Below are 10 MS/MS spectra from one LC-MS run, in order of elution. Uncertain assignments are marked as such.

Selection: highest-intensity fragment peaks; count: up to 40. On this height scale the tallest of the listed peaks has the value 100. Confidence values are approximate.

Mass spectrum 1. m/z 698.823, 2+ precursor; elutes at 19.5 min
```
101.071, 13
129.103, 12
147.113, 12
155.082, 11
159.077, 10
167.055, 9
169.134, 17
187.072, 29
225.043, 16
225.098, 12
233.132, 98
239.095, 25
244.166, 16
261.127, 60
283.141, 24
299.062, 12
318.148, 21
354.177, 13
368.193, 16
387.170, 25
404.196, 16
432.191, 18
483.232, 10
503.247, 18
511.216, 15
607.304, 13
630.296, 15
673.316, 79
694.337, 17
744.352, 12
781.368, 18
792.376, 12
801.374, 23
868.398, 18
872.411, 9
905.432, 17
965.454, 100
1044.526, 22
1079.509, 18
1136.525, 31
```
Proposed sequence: M(+15.99)LGNPSSSSGSTQK
Est. probability: 99%
Also possible: none close
Mods: oxidation on M1; Source protein: peptidylprolyl isomerase (FKBP8, A0A671WQ50); Order taken from the database: M1-L2, S9-Q13
Explained peaks:
  147.11 y1+
  607.30 y6+
  694.34 y7+
  781.37 y8+
  868.40 y9+
  965.45 y10+
  483.23 y10++
  1079.51 y11+
  1136.53 y12+
  261.13 b2+
  318.15 b3+
  432.19 b4+
  129.10 y1-H2O+
  503.25 y5-NH3+
  368.19 b4-CH4SO+
  233.13 a2+
  404.20 a4+
  101.07 imm. Q

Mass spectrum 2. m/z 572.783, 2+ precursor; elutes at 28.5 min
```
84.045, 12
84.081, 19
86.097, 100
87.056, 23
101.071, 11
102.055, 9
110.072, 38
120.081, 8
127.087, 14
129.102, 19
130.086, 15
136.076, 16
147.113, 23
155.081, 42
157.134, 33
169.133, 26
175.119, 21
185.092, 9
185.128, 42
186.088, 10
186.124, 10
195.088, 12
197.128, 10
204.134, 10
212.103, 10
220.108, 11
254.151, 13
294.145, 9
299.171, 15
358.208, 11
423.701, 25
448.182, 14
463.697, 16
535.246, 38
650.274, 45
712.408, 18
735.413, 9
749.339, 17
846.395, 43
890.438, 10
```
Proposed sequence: IANPVDGSTDR
Est. probability: 99%
Also possible: none close
Mods: none; Source protein: Poly(rC) binding protein 2 (PCBP2, A0A671YCW4); Order taken from the database: I1-A2, G7-D10
Explained peaks:
  175.12 y1+
  535.25 y5+
  650.27 y6+
  749.34 y7+
  846.40 y8+
  423.70 y8++
  185.13 b2+
  299.17 b3+
  157.13 a2+
  169.13 internal PV-CO
  186.09 internal AN
  197.13 internal PV
  212.10 internal NP
  86.10 imm. L/I
  87.06 imm. N

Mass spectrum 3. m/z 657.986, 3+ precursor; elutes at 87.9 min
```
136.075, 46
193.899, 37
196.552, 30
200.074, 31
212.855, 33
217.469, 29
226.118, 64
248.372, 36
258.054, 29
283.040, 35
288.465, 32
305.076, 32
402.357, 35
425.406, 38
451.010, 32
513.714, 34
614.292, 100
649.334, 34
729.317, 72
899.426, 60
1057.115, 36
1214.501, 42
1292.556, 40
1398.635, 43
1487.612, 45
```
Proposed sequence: LPQNVKDDYGLDFYER
Est. probability: 90%
Also possible: none close
Mods: none; Source protein: Dehydrogenase/reductase (SDR family) member 9 (DHRS9, A0A671TML1); Order taken from the database: L1-K6, D7-Y9, G10-L11, F13-R16
Explained peaks:
  614.29 y4+
  729.32 y5+
  899.43 y7+
  1292.56 y10+
  136.08 imm. Y

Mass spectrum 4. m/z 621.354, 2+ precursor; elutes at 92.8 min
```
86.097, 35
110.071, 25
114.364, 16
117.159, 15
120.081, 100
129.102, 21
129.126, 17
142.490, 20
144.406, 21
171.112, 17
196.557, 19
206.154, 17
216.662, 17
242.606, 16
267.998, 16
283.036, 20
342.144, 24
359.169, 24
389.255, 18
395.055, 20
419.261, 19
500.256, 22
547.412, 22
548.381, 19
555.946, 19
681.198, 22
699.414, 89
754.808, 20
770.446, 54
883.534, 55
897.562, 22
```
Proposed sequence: NPFLAPVTLNR
Est. probability: 90%
Also possible: none close
Mods: none; Source protein: NADPH--cytochrome P450 reductase (POR, A0A671WTI9); Order taken from the database: N1-F3, P6-R11
Explained peaks:
  699.41 y6+
  770.45 y7+
  883.53 y8+
  359.17 b3+
  342.14 b3-NH3+
  86.10 imm. L/I
  120.08 imm. F

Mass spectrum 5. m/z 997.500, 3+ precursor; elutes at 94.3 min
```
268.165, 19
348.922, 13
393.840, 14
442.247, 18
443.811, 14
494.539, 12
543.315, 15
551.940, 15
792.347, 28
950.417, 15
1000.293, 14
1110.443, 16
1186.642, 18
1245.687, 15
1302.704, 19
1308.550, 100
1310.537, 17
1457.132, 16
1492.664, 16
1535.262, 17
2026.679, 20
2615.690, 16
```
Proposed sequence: LSKPATLNSYVQPVALPTSC(+57.02)APAGTMC(+57.02)R
Est. probability: 60%
Also possible: none close
Explained peaks:
  792.35 y7+
  1110.44 y10+
  1308.55 y12+
  1492.66 y14+
  1302.70 b12+
  268.17 internal PVA

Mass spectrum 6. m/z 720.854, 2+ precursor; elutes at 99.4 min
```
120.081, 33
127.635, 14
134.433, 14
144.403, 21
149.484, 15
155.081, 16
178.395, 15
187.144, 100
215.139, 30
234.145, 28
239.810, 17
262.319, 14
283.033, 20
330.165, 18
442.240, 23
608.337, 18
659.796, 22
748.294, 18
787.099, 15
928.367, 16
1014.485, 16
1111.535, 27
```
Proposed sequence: TLDPNEYFNLSK
Est. probability: 90%
Also possible: none close
Mods: none; Source protein: NADH dehydrogenase [ubiquinone] 1 beta subcomplex subunit 4 (NDUFB4, A0A2D1CM75); Order taken from the database: T1-L2, N5-Y7, F8-L10, S11-K12
Explained peaks:
  234.15 y2+
  608.34 y5+
  1014.49 y8+
  1111.54 y9+
  215.14 b2+
  330.17 b3+
  187.14 a2+
  120.08 imm. F

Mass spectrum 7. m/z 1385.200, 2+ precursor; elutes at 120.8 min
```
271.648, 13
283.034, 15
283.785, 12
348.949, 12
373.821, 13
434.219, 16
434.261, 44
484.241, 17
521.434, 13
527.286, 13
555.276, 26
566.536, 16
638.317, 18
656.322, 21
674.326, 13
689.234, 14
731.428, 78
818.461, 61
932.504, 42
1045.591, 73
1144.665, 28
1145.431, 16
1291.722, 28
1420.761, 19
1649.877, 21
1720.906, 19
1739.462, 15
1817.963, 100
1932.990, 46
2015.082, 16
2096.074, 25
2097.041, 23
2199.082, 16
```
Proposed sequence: GLETTATYDPATQEFVLNSPTVSSIK
Est. probability: 99%
Also possible: none close
Mods: none; Source protein: Acyl-coenzyme A oxidase (ACOX1, A0A671YGZ3); Order taken from the database: G1-T7, T12-Q13, P20-V22, S23-K26
Explained peaks:
  434.26 y4+
  731.43 y7+
  818.46 y8+
  932.50 y9+
  1045.59 y10+
  1144.67 y11+
  1291.72 y12+
  1420.76 y13+
  1649.88 y15+
  1720.91 y16+
  1817.96 y17+
  1932.99 y18+
  2096.07 y19+
  674.33 b7+
  484.24 b5-H2O+
  555.28 b6-H2O+
  656.32 b7-H2O+

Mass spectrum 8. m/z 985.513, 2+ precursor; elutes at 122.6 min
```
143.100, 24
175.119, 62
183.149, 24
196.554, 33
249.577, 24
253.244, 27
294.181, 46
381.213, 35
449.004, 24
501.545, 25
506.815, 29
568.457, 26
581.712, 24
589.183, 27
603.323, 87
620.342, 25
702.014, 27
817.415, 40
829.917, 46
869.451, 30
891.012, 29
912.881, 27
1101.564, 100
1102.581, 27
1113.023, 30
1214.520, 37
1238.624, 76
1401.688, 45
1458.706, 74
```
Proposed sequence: TPLSLGYHGNIVDLWER
Est. probability: 99%
Also possible: none close
Mods: none; Source protein: Urocanate hydratase (UROC1, A0A671W113); Order taken from the database: T1-L3, S4-L5, G9-I11, V12-D13, L14-E16
Explained peaks:
  175.12 y1+
  603.32 y4+
  817.42 y6+
  1101.56 y9+
  1238.62 y10+
  1401.69 y11+
  1458.71 y12+
  829.92 y14++
  869.45 b8+
  294.18 b3-H2O+
  381.21 b4-H2O+

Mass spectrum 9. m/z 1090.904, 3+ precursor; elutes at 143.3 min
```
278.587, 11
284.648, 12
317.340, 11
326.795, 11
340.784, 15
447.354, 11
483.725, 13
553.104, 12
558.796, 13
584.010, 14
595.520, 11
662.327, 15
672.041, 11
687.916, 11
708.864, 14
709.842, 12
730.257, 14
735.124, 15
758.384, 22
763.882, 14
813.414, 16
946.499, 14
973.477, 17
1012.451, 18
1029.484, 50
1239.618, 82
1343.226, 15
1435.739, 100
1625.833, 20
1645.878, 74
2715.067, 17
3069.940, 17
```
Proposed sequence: KYTHEVDVGQVGVNVPIPVPLPMFSFTGSR
Est. probability: 60%
Also possible: none close
Explained peaks:
  1239.62 y11+
  1435.74 y13+
  1645.88 y15+
  758.38 b6+
  763.88 b14++
  1625.83 b15+
  813.41 b15++
  1012.45 y9-NH3+

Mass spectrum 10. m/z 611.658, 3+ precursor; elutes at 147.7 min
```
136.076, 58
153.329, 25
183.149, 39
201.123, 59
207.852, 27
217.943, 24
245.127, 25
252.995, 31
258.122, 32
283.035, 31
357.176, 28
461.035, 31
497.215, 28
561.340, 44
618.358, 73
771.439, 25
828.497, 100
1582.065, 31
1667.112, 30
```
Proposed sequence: DIQAWEYVPLGPFLGK
Est. probability: 90%
Also possible: none close
Mods: none; Source protein: Fumarylacetoacetase (FAH, A0A671THW5); Order taken from the database: D1-Q3, A4-V8, P9-L10, P12-K16
Explained peaks:
  561.34 y5+
  618.36 y6+
  828.50 y8+
  357.18 b3+
  201.12 a2+
  245.13 internal PF
  258.12 internal AW
  136.08 imm. Y

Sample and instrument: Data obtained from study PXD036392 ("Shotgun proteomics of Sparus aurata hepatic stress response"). Source organism: Sparus aurata. Proteins were proteolysed with trypsin. Instrument used: Q Exactive.